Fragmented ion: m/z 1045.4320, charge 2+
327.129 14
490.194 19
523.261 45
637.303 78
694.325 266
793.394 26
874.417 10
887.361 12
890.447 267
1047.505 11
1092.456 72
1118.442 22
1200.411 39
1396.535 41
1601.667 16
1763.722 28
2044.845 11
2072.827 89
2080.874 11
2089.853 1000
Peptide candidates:
#1 YYYVC(triox)HYC(cam)PVGNYQGR | 0.35
Ions assigned:
- y4, 523.261
- y5, 637.303
- y6, 694.325
- y7, 793.394
- y8, 890.447
- y14, 1763.722
- b2, 327.129
- b3, 490.194
- b8, 1200.411
- b10, 1396.535
- parent, 2089.853

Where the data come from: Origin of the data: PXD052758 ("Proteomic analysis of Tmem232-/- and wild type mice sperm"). The sample analysed here came from Mus musculus. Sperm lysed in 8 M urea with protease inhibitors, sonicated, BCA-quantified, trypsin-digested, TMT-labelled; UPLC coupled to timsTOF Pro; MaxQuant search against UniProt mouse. Sample conditions: material: sperm from caudal epididymis; time: 8 weeks old; multiplexed genotypes: Tmem232 knockout and wild type. Protease: trypsin. MS used: timsTOF Pro. Note that fragments of known charge are reported as if singly charged.